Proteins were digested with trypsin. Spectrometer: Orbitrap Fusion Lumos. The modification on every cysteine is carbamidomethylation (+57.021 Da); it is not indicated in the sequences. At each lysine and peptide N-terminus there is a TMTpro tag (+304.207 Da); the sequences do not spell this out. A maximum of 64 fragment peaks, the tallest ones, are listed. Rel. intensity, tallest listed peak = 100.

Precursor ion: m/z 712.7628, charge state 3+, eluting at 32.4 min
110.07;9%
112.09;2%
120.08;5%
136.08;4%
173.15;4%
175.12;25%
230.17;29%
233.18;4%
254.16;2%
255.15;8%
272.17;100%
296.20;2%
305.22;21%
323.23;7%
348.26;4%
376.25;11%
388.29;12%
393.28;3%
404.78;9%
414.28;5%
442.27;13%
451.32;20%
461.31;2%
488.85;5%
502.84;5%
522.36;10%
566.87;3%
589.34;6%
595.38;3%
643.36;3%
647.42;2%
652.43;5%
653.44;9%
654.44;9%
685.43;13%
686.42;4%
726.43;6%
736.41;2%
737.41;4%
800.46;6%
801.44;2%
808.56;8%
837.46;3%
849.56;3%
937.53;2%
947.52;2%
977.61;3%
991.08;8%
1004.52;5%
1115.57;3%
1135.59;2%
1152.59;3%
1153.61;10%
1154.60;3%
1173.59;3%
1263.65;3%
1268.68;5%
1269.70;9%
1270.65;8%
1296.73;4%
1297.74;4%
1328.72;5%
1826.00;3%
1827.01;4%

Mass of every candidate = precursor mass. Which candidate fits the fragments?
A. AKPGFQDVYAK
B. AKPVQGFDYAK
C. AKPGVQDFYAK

Final answer: B, AKPVQGFDYAK.

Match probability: 0.99
Peak identities: 120.08 [immonium F] | 136.08 [immonium Y] | 305.22 [intact tag] | 348.26 [a_1] | 376.25 [b_1] | 404.78 [b_2++] | 451.32 [y_1] | 502.84 [b_4++] | 522.36 [y_2] | 566.87 [b_5++] | 595.38 [b_6++] | 685.43 [y_3] | 726.43 [b_8++] | 800.46 [y_4] | 808.56 [b_2] | 947.52 [y_5] | 1115.57 [y_7-NH3] | 1328.72 [y_9]